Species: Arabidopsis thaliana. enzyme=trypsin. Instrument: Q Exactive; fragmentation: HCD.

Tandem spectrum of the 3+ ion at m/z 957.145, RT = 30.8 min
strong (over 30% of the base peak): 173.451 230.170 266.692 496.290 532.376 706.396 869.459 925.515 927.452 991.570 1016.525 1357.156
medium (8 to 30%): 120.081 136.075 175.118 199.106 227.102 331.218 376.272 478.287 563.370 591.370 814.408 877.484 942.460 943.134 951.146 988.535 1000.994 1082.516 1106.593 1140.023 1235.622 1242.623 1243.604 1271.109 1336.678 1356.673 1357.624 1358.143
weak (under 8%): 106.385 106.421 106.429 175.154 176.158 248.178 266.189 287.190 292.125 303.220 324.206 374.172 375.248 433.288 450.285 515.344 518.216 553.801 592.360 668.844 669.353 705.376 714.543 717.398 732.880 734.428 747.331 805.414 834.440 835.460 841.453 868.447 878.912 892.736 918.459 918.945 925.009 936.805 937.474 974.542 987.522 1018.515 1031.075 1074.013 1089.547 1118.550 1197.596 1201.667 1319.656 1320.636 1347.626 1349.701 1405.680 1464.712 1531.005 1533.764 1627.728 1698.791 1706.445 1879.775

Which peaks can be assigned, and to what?
| m/z | ion |
|---|---|
| 175.12 | y1 +R |
| 532.38 | y2 +K(+229.16) |
| 266.69 | y2^2 |
| 324.21 | y3^2 +D |
| 734.43 | y4 +S |
| 991.57 | y7 +GTV |
| 496.29 | y7^2 |
| 1106.59 | y8 +D |
| 553.80 | y8^2 |
| 1235.62 | y9 +E |
| 1336.68 | y10 +T |
| 668.84 | y10^2 |
| 732.88 | y11^2 +Q |
| 814.41 | y12^2 +Y |
| 927.45 | y14^2 +PE |
| 1000.99 | y15^2 +F |
| 1082.52 | y16^2 +Y |
| 1140.02 | y17^2 +D |
| 331.22 | b1 +(+229.16)-T |
| 478.29 | b2 +F |
| 591.37 | b3 +I |
| 706.40 | b4 +D |
| 869.46 | b5 +Y |
| 1016.53 | b6 +F |
| 1242.62 | b8 +PE |
| 1405.68 | b9 +Y |
| 1533.76 | b10 +Q |
| 515.34 | y2-17 |
| 717.40 | y4-17 |
| 974.54 | y7-17 |
| 1319.66 | y10-17 |
| 805.41 | y12-18^2 |
| 918.46 | y14-18^2 |
| 918.95 | y14-17^2 |
| 1074.01 | y16-17^2 |
| 303.22 | a1 |
| 450.29 | a2 |
| 563.37 | a3 |
| 988.54 | a6 |
| 951.15 | precursor-18^3 |
| 199.11 | internal PE-28 |
| 227.10 | internal PE |
| 374.17 | internal FPE |
| 120.08 | imm F |
| 136.08 | imm Y |
| 230.17 | whole tag |

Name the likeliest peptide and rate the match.
(+229.16)-TFIDYFPEYQTEDGTVSDK(+229.16)R (very strong, 99%)

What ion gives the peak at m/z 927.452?
m/z 927.452: y14^2, the last 14 residues (PEYQTEDGTVSDKR), charge 2+.

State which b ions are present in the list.
b1, b2, b3, b4, b5, b6, b8, b9 and b10.

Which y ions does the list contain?
y1, y2, y3, y4, y7, y8, y9, y10, y11, y12, y14, y15, y16 and y17.